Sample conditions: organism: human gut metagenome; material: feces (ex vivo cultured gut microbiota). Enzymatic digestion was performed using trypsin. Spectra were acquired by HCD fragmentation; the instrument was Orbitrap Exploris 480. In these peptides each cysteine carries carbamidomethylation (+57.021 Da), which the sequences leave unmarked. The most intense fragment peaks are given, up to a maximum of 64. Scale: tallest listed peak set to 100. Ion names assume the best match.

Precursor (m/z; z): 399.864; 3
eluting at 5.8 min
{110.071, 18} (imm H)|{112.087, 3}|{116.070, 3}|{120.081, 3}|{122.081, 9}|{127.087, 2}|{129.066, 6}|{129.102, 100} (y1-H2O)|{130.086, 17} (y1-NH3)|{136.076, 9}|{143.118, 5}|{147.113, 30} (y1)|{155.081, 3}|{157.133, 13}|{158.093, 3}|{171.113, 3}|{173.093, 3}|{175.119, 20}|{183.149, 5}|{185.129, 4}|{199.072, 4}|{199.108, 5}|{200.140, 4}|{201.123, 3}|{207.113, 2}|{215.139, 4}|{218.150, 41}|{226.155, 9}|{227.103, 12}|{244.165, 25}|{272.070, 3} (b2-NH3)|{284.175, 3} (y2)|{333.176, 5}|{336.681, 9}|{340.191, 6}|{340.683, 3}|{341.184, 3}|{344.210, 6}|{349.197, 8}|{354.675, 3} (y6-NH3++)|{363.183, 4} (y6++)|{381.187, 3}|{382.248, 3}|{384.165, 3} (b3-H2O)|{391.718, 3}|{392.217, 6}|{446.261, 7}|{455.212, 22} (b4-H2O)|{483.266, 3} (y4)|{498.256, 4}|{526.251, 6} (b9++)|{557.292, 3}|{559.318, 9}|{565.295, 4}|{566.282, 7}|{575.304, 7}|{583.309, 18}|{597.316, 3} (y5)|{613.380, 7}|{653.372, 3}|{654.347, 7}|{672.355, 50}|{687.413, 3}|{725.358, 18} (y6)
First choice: QCLAQNAQHK (good)
Chemical formula: C48H80N18O16S | Share of listed intensity explained: 37% | Stretches of unproven order: Q1-A4, A7-Q8
Another precursor seems to contribute: KPELDAK, 2+, precursor 400.73. Ions: y2 218.150, b2 226.155, y3 333.176, y4 446.261, y5 575.304, b5 583.309, b6 654.347, y6 672.355